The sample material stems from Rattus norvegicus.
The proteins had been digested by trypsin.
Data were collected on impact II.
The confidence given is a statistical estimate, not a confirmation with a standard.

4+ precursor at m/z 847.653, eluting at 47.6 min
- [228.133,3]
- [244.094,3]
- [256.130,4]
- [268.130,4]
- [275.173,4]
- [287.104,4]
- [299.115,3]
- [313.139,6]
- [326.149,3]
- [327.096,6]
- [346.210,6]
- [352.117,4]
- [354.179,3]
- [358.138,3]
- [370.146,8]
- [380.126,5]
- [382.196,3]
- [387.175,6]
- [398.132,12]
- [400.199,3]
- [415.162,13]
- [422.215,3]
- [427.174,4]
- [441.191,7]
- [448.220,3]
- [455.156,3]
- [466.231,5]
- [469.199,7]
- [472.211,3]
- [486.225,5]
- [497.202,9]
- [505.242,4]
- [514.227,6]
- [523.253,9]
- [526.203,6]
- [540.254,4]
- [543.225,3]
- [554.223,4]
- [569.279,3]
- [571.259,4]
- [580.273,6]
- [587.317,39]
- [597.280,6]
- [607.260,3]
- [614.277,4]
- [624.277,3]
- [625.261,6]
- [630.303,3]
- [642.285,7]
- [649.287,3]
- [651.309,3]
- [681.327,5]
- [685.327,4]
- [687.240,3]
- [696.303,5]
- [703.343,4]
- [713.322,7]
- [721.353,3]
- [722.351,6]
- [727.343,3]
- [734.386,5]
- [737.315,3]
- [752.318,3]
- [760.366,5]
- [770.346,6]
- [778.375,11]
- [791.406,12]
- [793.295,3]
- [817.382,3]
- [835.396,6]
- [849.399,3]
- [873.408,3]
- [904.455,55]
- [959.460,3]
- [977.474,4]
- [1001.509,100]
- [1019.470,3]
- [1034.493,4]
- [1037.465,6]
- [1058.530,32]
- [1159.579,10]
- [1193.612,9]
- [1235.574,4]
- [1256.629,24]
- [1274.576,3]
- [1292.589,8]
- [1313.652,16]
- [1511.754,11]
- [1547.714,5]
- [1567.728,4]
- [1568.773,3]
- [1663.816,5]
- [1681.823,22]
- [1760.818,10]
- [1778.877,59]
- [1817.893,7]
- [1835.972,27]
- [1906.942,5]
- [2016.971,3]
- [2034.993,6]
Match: GNDGAVGAAGPP(+15.99)GPTGPTGPP(+15.99)GFP(+15.99)GAAGAKGEAGP(+15.99)QGAR, probability 30%
Neutral mass: 3386.583 Da
Fragment annotation: 1256.63 is y14; 1313.65 is y15; 415.16 is b5; 398.13 is b5-NH3; 778.38 is y17-H2O 2+; 523.25 is int. PP(+15.99)GPTG; 497.20 is b6-NH3; 1292.59 is b16; 713.32 is b9; 642.29 is b8; 625.26 is b8-NH3; 1037.47 is b13; 770.35 is b10; 514.23 is b6; 327.10 is b4-NH3; 466.23 is int. PP(+15.99)GPT; 1547.71 is b19; 696.30 is b9-NH3; 685.33 is a9; 1235.57 is b15; 554.22 is b7-NH3; 268.13 is int. GPP(+15.99); 287.10 is b3; 1034.49 is y36 3+; 256.13 is int. GPT; 228.13 is int. GAV; 849.40 is b11-H2O; 624.28 is b8-H2O; 752.32 is b10-H2O; 1274.58 is b16-H2O; 1019.47 is b13-H2O; 358.14 is int. NDGA; 244.09 is int. DGA; 873.41 is y29 3+